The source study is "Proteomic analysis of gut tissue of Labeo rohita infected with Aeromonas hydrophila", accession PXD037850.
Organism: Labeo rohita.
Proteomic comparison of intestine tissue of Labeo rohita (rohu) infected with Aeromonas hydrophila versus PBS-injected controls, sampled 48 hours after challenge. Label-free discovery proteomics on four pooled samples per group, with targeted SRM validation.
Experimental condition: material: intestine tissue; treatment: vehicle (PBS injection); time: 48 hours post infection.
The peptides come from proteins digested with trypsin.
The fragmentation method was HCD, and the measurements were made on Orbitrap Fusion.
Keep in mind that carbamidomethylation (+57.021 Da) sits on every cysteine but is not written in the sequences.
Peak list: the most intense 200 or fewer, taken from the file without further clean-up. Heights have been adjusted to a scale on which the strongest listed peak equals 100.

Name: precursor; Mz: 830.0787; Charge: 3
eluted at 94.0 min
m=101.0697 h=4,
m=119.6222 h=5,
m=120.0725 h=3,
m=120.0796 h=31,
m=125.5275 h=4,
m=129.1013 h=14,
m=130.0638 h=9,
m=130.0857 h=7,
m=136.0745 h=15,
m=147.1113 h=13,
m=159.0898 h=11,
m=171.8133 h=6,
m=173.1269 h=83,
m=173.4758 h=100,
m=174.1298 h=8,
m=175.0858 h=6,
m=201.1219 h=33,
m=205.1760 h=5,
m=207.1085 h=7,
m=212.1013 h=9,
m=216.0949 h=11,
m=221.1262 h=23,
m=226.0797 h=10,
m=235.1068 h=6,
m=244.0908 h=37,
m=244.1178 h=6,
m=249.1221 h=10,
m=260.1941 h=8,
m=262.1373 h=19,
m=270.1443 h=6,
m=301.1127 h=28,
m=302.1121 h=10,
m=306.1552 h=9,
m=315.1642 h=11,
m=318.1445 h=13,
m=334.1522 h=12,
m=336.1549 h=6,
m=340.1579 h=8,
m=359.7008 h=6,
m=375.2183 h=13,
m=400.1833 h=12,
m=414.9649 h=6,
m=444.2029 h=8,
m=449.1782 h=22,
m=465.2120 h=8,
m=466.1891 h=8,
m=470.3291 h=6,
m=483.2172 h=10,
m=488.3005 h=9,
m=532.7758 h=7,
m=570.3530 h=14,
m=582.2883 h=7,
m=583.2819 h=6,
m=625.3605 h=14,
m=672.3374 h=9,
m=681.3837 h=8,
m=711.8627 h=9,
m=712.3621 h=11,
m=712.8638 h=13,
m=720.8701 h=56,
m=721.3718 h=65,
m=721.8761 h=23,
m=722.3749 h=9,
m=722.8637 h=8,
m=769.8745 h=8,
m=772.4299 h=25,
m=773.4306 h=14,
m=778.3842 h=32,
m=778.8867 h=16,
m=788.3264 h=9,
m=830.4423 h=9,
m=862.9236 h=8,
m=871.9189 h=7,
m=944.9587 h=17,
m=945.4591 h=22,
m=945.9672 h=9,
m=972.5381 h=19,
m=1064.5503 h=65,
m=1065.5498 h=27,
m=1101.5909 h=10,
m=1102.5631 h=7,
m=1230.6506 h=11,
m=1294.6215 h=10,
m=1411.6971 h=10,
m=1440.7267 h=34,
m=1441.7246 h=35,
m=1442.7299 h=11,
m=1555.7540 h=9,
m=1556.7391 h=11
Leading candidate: SLNEGVFWDPNQETVFHLIDK - 99%
Mods: none
Chemical formula: C114H166N28O35
Monoisotopic mass: 2487.2070 Da
Explained intensity: 58%
Cleavages seen: 15 of 20
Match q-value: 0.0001
Peak identities: Q immonium (101.07); F immonium (120.08); y1-H2O (129.10); y1-NH3 (130.09); y1 (147.11); W immonium (159.09); a2 (173.13); a2 13C (174.13); b2 (201.12); y2 (262.14); internal-NEG (301.11); b3 (315.16); internal-PNQ (340.16); y3 (375.22); b4 (444.20); internal-FWD (449.18); b5-H2O (483.22); y4 (488.30); b6-H2O (582.29); y5 (625.36); y11^2+ (672.34); y12-H2O^2+ (711.86); y12-NH3^2+ (712.36); y12-NH3^2+ 13C (712.86); y12^2+ (720.87); y12^2+ 13C (721.37); y12^2+ 13C2 (721.88); y12^2+ 13C3 (722.37); y13-NH3^2+ (769.87); y6 (772.43); y6 13C (773.43); y13^2+ (778.38); y13^2+ 13C (778.89); y14-NH3^2+ (862.92); y15^2+ (944.96); y15^2+ 13C (945.46); y15^2+ 13C2 (945.97); y8 (972.54); y9 (1101.59); y12 (1440.73); y12 13C (1441.72); y12 13C2 (1442.73); y13 (1555.75)